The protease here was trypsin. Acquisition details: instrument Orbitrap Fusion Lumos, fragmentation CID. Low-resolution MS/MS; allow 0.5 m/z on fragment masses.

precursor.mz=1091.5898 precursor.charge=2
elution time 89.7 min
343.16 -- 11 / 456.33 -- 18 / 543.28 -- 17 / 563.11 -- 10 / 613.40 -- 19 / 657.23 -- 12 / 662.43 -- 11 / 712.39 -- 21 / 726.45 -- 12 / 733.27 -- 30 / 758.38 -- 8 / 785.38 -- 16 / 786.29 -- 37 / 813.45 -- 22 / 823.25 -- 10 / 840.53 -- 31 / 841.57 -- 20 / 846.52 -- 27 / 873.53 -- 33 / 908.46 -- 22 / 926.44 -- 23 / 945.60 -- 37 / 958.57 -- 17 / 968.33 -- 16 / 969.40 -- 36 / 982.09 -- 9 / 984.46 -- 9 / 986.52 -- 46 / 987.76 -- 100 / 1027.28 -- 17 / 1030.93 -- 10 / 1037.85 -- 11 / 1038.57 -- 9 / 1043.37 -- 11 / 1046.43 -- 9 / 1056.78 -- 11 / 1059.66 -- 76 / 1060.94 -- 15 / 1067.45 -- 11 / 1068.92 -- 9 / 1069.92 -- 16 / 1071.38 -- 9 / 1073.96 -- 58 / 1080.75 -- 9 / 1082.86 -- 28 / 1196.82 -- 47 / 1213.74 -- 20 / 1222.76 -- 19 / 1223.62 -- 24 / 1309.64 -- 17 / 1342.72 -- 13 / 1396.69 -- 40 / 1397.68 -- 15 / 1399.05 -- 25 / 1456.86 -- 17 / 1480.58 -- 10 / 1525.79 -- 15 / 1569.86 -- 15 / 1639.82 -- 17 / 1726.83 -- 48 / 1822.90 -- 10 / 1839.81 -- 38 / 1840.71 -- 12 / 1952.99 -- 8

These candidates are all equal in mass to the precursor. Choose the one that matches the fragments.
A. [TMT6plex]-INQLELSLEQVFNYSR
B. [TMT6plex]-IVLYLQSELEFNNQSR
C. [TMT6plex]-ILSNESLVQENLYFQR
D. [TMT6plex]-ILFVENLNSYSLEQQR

[TMT6plex]-ILSNESLVQENLYFQR (C).

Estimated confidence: 0.99
Fragment annotation:
| m/z | ion |
|---|---|
| 343.16 | b1 |
| 456.33 | b2 |
| 543.28 | b3 |
| 613.40 | y4 |
| 657.23 | b4 |
| 726.45 | y5 |
| 758.38 | a5 |
| 786.29 | b5 |
| 840.53 | y6 |
| 841.57 | y6 isotope |
| 873.53 | b6 |
| 958.57 | a7 |
| 969.40 | y7 |
| 986.52 | b7 |
| 1082.86 | parent-H2O++ |
| 1196.82 | y9 |
| 1213.74 | b9 |
| 1309.64 | y10 |
| 1342.72 | b10 |
| 1396.69 | y11 |
| 1397.68 | y11 isotope |
| 1456.86 | b11 |
| 1525.79 | y12 |
| 1569.86 | b12 |
| 1639.82 | y13 |
| 1726.83 | y14 |
| 1822.90 | y15-NH3 |
| 1839.81 | y15 |
| 1840.71 | y15 isotope |